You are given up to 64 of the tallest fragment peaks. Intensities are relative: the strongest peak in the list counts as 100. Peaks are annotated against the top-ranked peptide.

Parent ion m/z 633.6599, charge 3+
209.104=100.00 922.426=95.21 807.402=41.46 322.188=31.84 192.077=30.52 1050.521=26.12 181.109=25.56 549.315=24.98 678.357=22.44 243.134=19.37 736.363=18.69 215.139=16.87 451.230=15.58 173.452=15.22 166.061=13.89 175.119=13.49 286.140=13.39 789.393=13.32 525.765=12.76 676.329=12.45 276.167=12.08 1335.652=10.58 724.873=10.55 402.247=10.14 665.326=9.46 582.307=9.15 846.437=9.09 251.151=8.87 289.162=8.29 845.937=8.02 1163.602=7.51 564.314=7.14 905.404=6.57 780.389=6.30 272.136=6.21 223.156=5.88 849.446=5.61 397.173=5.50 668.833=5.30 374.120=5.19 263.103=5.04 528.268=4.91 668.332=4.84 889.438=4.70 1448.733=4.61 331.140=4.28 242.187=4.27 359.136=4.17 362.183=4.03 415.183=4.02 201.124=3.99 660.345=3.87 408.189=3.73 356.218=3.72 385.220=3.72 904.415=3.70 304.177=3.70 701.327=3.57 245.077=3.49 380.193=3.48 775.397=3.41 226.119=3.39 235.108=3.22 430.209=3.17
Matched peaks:
- 175.119: y1
- 181.109: a2
- 209.104: b2
- 215.139: internal LE-CO
- 223.156: internal HL-CO
- 226.119: b4^2
- 242.187: internal LK
- 243.134: internal LE
- 245.077: internal DE
- 251.151: internal HL
- 272.136: y2-NH3
- 286.140: internal LGD
- 289.162: y2
- 304.177: b3-H2O
- 322.188: b3
- 356.218: internal LEL
- 362.183: internal HLE-H2O
- 374.120: internal DEE
- 380.193: internal HLE
- 385.220: y3-NH3
- 402.247: y3
- 415.183: internal ELGD
- 451.230: b4
- 525.765: y8^2
- 549.315: y4
- 564.314: b5
- 582.307: y9^2
- 660.345: y5-H2O
- 668.332: y11^2
- 668.833: y11^2+i
- 678.357: y5
- 724.873: y12^2
- 736.363: b7
- 780.389: y13-H2O^2
- 789.393: y13^2
- 807.402: y6
- 845.937: y14^2
- 846.437: y14^2+i
- 849.446: b8
- 904.415: y7-H2O
- 905.404: y7-NH3
- 922.426: y7
- 1050.521: y8
- 1163.602: y9
- 1335.652: y11
- 1448.733: y12
Best match: AHLELGDLKDEEFLNR - 0.99
Mass error: +2.4 ppm
Share of listed intensity explained: 82%
Bond coverage: 13 of 15
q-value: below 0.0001
From protein: UDP-glucose 4-epimerase (galE, D5RCY1)
Location: 45-60
Observed mass: 1897.958 Da
Order taken from the database: A1-H2, G6-D7

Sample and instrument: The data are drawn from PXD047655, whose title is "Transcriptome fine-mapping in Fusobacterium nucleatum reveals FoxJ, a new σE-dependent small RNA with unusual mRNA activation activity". The sample derives from Fusobacterium nucleatum subsp. nucleatum ATCC 23726. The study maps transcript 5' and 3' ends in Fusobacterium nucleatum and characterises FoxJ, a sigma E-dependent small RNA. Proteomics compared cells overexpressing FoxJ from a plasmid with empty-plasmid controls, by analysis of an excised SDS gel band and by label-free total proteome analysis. The enzyme used for digestion was trypsin. MS2 spectra: HCD, acquired on Orbitrap Fusion.